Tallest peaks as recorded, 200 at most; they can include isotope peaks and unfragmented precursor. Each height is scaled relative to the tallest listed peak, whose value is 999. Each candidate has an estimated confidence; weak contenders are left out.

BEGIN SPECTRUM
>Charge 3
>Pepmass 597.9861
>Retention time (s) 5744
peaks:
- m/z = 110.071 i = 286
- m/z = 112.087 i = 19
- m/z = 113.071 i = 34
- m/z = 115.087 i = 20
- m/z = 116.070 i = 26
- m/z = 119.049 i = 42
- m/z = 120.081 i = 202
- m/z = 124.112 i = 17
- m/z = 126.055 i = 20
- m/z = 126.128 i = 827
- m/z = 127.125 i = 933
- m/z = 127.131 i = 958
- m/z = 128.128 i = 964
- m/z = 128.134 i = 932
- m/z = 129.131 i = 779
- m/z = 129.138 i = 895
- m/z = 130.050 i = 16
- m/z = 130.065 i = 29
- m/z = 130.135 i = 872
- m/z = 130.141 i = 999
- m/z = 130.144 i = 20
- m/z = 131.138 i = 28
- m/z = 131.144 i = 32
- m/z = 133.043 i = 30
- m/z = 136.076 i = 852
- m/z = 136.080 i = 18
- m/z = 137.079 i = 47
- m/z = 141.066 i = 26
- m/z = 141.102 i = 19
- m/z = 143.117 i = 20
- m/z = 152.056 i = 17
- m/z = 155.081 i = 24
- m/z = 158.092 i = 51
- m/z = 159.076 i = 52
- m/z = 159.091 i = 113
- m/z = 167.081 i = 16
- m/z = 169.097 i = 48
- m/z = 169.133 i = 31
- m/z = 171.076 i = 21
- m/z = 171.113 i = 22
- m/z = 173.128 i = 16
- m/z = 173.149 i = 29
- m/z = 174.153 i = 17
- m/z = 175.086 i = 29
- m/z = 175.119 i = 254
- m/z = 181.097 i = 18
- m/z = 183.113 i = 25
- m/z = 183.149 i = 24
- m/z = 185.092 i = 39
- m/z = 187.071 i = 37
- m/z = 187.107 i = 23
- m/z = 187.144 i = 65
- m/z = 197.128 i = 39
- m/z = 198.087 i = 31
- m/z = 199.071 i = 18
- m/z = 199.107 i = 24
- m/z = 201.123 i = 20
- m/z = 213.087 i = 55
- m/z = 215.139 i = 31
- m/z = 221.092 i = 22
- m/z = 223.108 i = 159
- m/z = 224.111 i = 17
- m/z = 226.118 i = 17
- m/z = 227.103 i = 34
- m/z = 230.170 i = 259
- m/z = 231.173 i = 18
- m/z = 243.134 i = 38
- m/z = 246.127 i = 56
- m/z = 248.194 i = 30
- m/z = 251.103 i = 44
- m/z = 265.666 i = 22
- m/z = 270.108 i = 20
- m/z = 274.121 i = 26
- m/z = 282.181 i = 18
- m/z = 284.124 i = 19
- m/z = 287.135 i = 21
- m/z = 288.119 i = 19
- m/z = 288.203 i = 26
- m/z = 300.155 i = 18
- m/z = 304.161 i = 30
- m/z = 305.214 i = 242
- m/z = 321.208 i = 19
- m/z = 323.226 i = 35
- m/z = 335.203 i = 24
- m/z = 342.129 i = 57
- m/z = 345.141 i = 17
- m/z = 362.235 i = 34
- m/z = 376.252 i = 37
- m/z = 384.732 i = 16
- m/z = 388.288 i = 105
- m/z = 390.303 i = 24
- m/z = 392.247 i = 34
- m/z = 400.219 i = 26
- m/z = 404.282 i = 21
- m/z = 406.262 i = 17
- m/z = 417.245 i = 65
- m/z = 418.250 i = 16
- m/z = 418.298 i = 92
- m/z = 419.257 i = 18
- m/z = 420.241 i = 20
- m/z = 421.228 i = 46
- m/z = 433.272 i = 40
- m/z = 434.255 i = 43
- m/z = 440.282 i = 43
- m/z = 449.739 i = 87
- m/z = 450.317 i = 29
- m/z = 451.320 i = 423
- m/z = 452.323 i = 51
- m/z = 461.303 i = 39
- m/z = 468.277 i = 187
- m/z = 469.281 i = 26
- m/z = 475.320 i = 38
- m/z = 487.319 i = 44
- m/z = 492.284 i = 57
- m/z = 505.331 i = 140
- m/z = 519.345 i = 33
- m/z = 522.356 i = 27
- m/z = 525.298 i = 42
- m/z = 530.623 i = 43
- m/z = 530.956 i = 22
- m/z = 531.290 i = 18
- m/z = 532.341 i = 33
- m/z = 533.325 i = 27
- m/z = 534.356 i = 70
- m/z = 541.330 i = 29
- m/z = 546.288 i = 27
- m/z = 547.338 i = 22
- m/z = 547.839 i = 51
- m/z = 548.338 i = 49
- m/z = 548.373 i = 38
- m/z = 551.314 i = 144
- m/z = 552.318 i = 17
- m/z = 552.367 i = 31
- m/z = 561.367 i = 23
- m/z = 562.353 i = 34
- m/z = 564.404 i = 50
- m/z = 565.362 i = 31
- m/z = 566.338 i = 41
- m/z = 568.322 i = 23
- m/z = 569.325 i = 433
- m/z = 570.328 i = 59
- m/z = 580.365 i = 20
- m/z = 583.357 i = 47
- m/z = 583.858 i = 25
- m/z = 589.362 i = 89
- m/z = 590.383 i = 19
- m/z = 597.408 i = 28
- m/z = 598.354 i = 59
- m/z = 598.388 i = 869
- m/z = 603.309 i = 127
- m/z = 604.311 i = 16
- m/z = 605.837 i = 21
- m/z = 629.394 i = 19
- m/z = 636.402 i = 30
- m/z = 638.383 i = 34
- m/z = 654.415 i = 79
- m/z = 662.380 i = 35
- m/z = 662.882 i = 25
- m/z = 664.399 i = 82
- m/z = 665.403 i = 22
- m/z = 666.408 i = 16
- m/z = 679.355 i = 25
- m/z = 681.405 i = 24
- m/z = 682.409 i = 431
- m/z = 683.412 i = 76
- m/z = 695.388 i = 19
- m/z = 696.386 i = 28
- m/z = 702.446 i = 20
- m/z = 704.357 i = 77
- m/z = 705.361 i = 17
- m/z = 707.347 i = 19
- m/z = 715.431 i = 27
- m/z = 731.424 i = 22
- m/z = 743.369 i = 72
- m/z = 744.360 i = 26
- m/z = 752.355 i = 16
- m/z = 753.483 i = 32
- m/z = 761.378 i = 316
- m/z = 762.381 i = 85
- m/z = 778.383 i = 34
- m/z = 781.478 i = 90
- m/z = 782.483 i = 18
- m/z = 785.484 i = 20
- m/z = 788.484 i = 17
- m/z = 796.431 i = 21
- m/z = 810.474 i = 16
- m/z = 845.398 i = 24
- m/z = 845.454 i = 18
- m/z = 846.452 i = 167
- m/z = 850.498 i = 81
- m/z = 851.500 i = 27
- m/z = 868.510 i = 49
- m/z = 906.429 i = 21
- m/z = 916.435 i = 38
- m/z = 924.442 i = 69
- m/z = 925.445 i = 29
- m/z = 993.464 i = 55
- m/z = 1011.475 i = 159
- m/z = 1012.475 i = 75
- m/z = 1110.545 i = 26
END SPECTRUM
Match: [TMTpro]-YTLVSYGTGELER
Assignment confidence: 99%
Alternative assignments: nothing close
Mods: a TMTpro tag on the N-terminus | Theoretical neutral mass: 1790.9375 Da | Share of listed intensity explained: 69% | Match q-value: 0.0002 | Protein's organism: Homo sapiens | Precursor neutral mass: 1790.936 Da
Marked peaks: [(112.09, "imm. R-NH3"), (126.13, "reporter ion"), (127.13, "reporter ion"), (127.13, "reporter ion"), (128.13, "reporter ion"), (128.13, "reporter ion"), (129.13, "reporter ion"), (129.14, "reporter ion"), (130.14, "reporter ion"), (130.14, "reporter ion"), (130.14, "reporter ion"), (131.14, "reporter ion"), (131.14, "reporter ion"), (136.08, "imm. Y"), (137.08, "imm. Y isotope"), (141.07, "internal GT-H2O"), (158.09, "y1-NH3"), (159.08, "internal GT"), (169.10, "internal VS-H2O"), (175.12, "y1"), (187.07, "internal GE"), (187.11, "internal VS"), (187.14, "internal TL-CO"), (197.13, "internal TL-H2O"), (215.14, "internal TL"), (221.09, "internal YG"), (223.11, "internal SY-CO"), (224.11, "internal SY-CO isotope"), (243.13, "internal EL"), (251.10, "internal SY"), (270.11, "internal TGE-H2O"), (287.14, "y2-NH3"), (288.12, "internal TGE"), (300.16, "internal GEL"), (304.16, "y2"), (305.21, "intact tag"), (345.14, "internal GTGE"), (400.22, "y3-NH3"), (417.25, "y3"), (418.25, "y3 isotope"), (440.28, "a1"), (468.28, "b1"), (469.28, "b1 isotope"), (541.33, "a2"), (546.29, "y4"), (551.31, "b2-H2O"), (552.32, "b2-H2O isotope"), (569.33, "b2"), (570.33, "b2 isotope"), (603.31, "y5"), (604.31, "y5 isotope"), (654.42, "a3"), (664.40, "b3-H2O"), (665.40, "b3-H2O isotope"), (666.41, "b3-H2O 2nd isotope"), (682.41, "b3"), (683.41, "b3 isotope"), (704.36, "y6"), (705.36, "y6 isotope"), (743.37, "y7-H2O"), (753.48, "a4"), (761.38, "y7"), (762.38, "y7 isotope"), (781.48, "b4"), (782.48, "b4 isotope"), (850.50, "b5-H2O"), (851.50, "b5-H2O isotope"), (868.51, "b5"), (906.43, "y8-H2O"), (924.44, "y8"), (925.45, "y8 isotope"), (993.46, "y9-H2O"), (1011.48, "y9"), (1012.48, "y9 isotope"), (1110.55, "y10")]

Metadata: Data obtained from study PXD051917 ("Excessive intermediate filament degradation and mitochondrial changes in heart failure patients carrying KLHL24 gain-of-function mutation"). Source organism: Homo sapiens. Digestion of the proteins employed trypsin. Instrument: Orbitrap Exploris 480 (fragmentation by HCD).